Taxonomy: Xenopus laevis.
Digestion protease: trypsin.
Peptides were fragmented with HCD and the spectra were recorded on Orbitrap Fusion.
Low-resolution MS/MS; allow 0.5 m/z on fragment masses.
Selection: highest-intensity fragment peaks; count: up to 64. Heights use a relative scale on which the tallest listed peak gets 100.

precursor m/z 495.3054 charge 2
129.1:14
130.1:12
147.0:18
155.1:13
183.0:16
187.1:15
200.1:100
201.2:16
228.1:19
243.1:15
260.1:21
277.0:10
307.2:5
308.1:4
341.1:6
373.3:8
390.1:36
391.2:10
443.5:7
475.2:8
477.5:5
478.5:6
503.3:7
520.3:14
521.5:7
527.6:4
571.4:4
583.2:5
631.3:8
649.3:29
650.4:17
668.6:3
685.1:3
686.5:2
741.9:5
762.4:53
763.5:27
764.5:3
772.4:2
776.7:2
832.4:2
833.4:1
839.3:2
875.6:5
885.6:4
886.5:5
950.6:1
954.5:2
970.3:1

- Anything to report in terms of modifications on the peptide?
  No, none to report.

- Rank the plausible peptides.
  NLLEFILK, 0.99

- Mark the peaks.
  129.1 -> y1-18 | 147.0 -> y1 | 200.1 -> a2 | 228.1 -> b2 | 243.1 -> y2-17 | 260.1 -> y2 | 341.1 -> b3 | 373.3 -> y3 | 503.3 -> y4-17 | 520.3 -> y4 | 631.3 -> y5-18 | 649.3 -> y5 | 762.4 -> y6 | 763.5 -> y6 iso1 | 875.6 -> y7

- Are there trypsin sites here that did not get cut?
  No missed sites.

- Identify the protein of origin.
  MGC83295 protein (nup205.S, Q642R6), residues 1401 to 1408 (not unique: other genes encoding it, 2).

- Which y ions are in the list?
  y1, y2, y3, y4, y5, y6 and y7.

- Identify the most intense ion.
  m/z 200.1 = a2; the first 2 residues (NL), charge 1+, minus CO.